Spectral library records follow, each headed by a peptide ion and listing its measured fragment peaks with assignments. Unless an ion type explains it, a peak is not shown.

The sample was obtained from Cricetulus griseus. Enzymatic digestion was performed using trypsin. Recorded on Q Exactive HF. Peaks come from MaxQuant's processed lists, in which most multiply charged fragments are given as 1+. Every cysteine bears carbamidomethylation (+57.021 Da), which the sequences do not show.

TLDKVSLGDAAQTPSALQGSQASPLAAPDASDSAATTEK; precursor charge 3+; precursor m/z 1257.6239
1192.530 1.00 y12
1544.739 0.52 y16
1263.569 0.39 y13
1334.605 0.22 y14
707.355 0.19 y7
980.451 0.18 y10
1631.775 0.16 y17
1300.672 0.12 b13
909.419 0.11 y9
1282.660 0.10 b13-H2O
557.329 0.10 b5
282.180 0.10 internal PLA
478.251 0.09 y4
822.390 0.09 y8
1199.624 0.08 b12
549.287 0.08 y5
1174.519 0.08 y12-H2O
1702.807 0.08 y18
1071.566 0.06 b11
929.490 0.06 b9
620.326 0.06 y6
486.181 0.05 internal PDASD
1095.478 0.05 y11
369.212 0.05 internal PSAL
1526.734 0.05 y16-H2O
183.149 0.05 internal PL-CO
353.218 0.05 internal PLAA
211.144 0.05 internal PL
1000.523 0.05 b10
757.445 0.05 b7
256.129 0.05 internal PSA
539.318 0.04 b5-H2O
1974.935 0.04 y21
440.251 0.04 b4-H2O
Est. probability: 0.99